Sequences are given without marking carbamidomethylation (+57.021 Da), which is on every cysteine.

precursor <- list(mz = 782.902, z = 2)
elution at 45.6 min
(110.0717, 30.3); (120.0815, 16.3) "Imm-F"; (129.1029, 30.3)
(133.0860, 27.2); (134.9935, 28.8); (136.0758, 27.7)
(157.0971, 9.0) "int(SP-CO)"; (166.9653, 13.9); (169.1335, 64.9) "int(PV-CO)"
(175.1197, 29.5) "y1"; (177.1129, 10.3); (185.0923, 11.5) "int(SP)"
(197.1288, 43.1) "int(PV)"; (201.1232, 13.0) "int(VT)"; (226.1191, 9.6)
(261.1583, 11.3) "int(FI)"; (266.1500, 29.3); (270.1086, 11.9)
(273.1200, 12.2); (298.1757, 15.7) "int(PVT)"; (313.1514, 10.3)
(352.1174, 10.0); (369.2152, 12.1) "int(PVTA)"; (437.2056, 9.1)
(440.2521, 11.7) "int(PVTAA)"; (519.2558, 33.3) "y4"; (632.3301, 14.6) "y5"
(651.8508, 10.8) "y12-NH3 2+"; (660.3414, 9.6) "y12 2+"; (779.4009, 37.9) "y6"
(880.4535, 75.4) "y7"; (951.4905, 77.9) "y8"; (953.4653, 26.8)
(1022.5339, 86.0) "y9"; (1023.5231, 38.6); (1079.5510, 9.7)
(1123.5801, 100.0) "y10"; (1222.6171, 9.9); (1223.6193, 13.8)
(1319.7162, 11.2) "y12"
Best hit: ASSPVTAATFITENR
ID confidence: 99%
Mods: none | Molecular formula: C67H109N19O24 | Calculated monoisotopic mass: 1563.7893 Da | Intensity explained: 66% | Cleavages seen: 9 of 14 | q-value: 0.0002 | Protein match: Anillin (Anln, Q8K298) | Location: 291-305 | Precursor neutral mass: 1563.789 Da

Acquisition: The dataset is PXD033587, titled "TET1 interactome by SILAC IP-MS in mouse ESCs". The sample material stems from Mus musculus. Experimental condition: material: embryonic stem cells; silac mix: Tet1 FLAG IP (light) vs empty vector IP (heavy). Peptides were produced with trypsin as the protease. The spectra come from LTQ Orbitrap Velos, and fragmentation was by HCD.